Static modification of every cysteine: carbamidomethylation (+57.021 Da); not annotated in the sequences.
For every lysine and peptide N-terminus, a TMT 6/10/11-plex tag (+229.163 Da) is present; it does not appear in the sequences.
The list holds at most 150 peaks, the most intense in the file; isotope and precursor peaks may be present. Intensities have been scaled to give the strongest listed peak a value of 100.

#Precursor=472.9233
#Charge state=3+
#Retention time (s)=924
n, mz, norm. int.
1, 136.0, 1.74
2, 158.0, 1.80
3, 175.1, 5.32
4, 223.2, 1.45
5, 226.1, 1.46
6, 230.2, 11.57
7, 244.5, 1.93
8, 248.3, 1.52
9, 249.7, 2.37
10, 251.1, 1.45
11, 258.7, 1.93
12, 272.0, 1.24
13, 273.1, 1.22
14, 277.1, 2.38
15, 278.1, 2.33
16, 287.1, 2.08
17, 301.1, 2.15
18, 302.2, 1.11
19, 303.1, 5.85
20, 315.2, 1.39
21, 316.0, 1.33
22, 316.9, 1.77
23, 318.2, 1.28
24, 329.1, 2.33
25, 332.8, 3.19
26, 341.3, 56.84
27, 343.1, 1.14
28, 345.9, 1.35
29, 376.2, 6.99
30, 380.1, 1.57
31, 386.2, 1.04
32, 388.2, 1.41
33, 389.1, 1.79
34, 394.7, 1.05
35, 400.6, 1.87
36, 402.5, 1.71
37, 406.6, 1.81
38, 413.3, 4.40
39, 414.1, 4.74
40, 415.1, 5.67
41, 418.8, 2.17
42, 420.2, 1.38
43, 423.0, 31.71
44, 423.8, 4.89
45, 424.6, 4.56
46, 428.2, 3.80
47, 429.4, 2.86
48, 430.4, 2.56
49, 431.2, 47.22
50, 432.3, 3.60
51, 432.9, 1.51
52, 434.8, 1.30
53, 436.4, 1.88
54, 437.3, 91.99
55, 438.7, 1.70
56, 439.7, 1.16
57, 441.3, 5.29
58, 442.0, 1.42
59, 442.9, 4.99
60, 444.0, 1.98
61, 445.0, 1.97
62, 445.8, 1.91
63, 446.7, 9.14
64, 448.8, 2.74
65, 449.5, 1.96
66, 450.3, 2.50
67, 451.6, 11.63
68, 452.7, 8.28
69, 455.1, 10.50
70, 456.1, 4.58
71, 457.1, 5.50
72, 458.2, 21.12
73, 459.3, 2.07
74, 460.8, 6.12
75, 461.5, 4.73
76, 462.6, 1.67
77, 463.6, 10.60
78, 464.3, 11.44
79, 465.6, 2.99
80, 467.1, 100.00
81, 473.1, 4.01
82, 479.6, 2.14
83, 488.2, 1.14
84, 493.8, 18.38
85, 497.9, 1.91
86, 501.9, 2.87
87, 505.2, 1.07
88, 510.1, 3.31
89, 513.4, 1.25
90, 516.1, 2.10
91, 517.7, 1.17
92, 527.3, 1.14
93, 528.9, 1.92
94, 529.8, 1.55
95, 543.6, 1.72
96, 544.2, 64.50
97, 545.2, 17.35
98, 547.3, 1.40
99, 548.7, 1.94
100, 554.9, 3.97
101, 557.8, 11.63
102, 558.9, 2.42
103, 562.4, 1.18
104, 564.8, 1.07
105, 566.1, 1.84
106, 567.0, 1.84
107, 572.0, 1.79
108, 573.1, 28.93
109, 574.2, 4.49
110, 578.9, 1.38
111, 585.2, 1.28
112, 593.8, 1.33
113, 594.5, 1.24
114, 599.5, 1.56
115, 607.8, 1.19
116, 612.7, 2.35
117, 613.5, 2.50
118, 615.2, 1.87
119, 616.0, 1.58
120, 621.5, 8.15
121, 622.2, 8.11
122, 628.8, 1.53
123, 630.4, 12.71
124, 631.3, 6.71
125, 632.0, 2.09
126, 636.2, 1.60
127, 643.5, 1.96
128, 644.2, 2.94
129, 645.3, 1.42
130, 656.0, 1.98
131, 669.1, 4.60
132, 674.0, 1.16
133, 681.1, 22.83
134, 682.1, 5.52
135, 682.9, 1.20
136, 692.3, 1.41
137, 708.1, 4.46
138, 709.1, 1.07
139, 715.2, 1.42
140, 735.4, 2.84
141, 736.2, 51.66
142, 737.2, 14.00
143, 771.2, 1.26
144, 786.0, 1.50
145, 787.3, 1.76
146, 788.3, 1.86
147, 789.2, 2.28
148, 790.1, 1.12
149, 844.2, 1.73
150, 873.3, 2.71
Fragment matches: 175.1 [y1]; 303.1 [y2]; 341.3 [y5++]; 415.1 [b2]; 423.0 [y6++]; 431.2 [y3]; 432.3 [y3 13C]; 437.3 [b6++]; 451.6 [y7++]; 467.1 [precursor-H2O+++]; 493.8 [b7++]; 516.1 [b3]; 544.2 [y4]; 545.2 [y4 13C]; 557.8 [b8++]; 573.1 [b4]; 574.2 [b4 13C]; 621.5 [b9++]; 681.1 [y5]; 682.1 [y5 13C]; 736.2 [b5]; 737.2 [b5 13C]; 873.3 [b6]
Leading candidate: ANTGYHLQQR
Conf.: secure, 99%
Formula: C58[13C]4H98N19[15N]O18
Precursor error: +0.6 ppm
Bonds covered: 8 of 9
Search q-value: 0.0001
From protein: Erbin (Erbin, Q80TH2)
Protein positions: 1036-1045
Neutral mass: 1415.748 Da
Residues the ladder does not order: A1-N2

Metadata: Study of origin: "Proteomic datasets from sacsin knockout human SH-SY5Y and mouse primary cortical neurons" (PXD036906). Organism of origin: Mus musculus. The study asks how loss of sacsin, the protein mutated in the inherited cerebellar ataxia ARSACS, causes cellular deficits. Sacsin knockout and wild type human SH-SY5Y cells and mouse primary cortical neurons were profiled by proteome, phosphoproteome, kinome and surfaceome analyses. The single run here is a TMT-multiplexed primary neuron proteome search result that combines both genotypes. The digest was prepared with trypsin. The peptide ions were fragmented by CID. Fragment masses are of low resolution, good to about 0.5 m/z.